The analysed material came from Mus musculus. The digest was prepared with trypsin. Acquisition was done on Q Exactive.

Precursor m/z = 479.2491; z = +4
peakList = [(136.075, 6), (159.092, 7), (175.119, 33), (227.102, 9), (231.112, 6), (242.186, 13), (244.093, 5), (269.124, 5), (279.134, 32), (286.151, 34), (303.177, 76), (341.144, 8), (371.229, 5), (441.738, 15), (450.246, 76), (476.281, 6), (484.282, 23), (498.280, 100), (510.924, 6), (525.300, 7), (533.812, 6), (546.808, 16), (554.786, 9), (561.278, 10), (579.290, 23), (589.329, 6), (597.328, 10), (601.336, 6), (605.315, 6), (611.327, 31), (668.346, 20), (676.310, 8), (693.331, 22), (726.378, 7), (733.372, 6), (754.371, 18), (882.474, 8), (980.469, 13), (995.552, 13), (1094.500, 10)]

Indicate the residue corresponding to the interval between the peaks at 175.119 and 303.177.
With a residue mass of 128.059, glutamine (Q) matches the gap of 128.058.

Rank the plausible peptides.
IKEEERPLPENEFQR, probability 99%

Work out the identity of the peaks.
y1 175.12
int PE 227.10
b2 242.19
int EN 244.09
y2-NH3 286.15
y2 303.18
int PEN 341.14
b3 371.23
b7 2+ 441.74
y3 450.25
b8 2+ 498.28
b9 2+ 546.81
y4-H2O 561.28
y4 579.29
b10 2+ 611.33
b11 2+ 668.35
y5-NH3 676.31
y5 693.33
b7 882.47
b8 995.55

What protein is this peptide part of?
Potassium voltage-gated channel subfamily A member 2 (Kcna2, P63141), residues 133 to 147.